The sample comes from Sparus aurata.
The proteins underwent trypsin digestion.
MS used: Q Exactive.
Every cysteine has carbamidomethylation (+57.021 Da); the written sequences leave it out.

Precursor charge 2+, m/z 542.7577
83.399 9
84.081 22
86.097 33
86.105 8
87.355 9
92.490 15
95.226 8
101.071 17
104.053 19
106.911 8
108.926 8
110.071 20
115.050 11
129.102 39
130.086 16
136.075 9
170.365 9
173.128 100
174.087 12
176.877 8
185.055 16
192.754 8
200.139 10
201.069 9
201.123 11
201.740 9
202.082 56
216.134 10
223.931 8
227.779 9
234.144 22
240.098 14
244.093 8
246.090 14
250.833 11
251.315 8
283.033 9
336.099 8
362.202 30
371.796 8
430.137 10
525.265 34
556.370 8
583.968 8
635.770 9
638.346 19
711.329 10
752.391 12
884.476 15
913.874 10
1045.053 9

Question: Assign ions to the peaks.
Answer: 234.144 -> y2, 362.202 -> y4, 525.265 -> y5, 638.346 -> y6, 752.391 -> y7, 202.082 -> b2, 129.102 -> y1-H2O, 130.086 -> y1-NH3, 216.134 -> y2-H2O, 185.055 -> b2-NH3, 430.137 -> b4-NH3, 174.087 -> a2, 84.081 -> K-NH3 immonium, 86.097 -> L/I immonium, 104.053 -> M immonium, 136.075 -> Y immonium

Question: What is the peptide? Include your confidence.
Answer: SNMNIYGASK - 99%

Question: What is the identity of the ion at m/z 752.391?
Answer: m/z 752.391, ion y7, the last 7 residues (NIYGASK), charge 1+.

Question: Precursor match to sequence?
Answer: The calculated m/z is 542.7582, so the error is -1.0 ppm.

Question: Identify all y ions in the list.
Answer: y2, y4, y5, y6 and y7.

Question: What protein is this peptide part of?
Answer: Microsomal triglyceride transfer protein (MTTP, A0A671WSL7), residues 683 to 692.